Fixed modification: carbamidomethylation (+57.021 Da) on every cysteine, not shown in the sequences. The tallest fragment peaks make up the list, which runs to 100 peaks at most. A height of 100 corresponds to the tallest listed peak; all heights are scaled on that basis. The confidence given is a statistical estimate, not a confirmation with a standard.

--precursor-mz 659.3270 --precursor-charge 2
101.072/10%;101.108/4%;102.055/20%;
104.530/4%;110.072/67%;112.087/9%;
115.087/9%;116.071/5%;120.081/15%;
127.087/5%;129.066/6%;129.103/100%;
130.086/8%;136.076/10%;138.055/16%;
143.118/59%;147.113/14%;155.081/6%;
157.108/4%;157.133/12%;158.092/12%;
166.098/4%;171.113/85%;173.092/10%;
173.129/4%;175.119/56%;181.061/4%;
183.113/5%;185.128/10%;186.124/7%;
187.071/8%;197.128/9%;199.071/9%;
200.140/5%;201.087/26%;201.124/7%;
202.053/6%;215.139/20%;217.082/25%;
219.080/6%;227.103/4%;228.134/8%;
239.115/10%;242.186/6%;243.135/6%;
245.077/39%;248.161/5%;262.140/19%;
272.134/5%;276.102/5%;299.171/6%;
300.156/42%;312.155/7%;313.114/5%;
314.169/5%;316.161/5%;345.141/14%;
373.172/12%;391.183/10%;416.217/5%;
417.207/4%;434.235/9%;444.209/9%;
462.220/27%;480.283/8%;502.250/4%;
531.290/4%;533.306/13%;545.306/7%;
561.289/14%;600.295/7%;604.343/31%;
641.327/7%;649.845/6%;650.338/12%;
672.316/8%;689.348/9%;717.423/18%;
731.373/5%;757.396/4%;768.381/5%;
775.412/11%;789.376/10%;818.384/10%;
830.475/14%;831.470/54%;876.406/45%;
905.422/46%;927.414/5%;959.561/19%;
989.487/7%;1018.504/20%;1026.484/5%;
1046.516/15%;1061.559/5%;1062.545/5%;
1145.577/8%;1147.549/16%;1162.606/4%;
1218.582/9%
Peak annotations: 147.113 = y1 | 262.140 = y2 | 391.183 = y3 | 462.220 = y4 | 561.289 = y5 | 689.348 = y6 | 818.384 = y7 | 905.422 = y8 | 1018.504 = y9 | 1147.549 = y10 | 1218.582 = y11 | 171.113 = b2 | 300.156 = b3 | 129.103 = y1-H2O | 130.086 = y1-NH3 | 373.172 = y3-H2O | 444.209 = y4-H2O | 672.316 = y6-NH3 | 143.118 = a2 | 299.171 = internal-QVA | 314.169 = internal-AEL | 345.141 = internal-SEQ | 101.072 = immonium Q | 101.108 = immonium K | 102.055 = immonium E
Assignment: VAELSEQVAEDK
Probability correct: 0.99
Molecular formula: C55H92N14O23
Monoisotopic mass: 1316.6460 Da
Intensity explained: 40%
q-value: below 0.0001
Protein match: Glutamine--fructose-6-phosphate aminotransferase [isomerizing] (glmS, Q7WE36)
Measured neutral mass: 1316.639 Da

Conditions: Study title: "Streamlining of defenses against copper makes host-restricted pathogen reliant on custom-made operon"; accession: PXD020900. Biological source: Bordetella bronchiseptica. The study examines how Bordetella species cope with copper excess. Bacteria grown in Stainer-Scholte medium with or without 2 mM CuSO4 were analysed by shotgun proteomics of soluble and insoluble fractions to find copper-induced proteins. Sample details: material: cells; medium: Stainer-Scholte medium. For digestion, trypsin was used. MS/MS acquired on Q Exactive.